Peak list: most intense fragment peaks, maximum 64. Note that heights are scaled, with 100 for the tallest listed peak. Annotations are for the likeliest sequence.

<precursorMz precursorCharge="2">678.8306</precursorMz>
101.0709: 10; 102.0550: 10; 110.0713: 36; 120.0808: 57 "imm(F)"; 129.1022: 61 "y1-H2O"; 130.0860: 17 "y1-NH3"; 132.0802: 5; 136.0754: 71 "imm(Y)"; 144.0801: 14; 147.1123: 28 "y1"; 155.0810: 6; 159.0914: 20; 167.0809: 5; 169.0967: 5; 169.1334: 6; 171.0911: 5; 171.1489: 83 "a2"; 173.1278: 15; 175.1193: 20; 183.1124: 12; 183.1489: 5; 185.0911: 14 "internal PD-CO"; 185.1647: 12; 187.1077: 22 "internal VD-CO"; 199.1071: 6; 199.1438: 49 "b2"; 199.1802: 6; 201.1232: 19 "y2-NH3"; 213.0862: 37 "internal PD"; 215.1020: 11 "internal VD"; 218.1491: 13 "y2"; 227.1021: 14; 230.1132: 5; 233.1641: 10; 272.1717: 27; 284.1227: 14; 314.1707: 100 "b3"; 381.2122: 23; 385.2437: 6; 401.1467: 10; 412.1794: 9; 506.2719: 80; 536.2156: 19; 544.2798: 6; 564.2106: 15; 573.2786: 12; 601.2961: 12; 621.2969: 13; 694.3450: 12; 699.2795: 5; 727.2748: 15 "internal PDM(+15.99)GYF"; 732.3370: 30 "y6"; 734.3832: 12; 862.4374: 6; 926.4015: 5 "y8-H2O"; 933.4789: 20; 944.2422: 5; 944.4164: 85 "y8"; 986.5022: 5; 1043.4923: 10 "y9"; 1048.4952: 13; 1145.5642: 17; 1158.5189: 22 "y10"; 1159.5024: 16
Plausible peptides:
1) VVDVPDM(+15.99)GYFAK (0.98)
Mods: oxidation on M7
Precursor error: +2.6 ppm
Cleavages seen: 6 of 11
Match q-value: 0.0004
Protein's organism: Mytilus edulis
Precursor neutral mass: 1355.647 Da
Stretches of unproven order: P5-D6, M7-F10

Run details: The sample was sourced from Mytilus edulis. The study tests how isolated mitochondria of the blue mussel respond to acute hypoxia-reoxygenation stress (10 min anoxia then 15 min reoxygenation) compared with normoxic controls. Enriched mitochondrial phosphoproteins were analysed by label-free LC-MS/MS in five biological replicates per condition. Digestion of the proteins employed trypsin. Run on Q Exactive.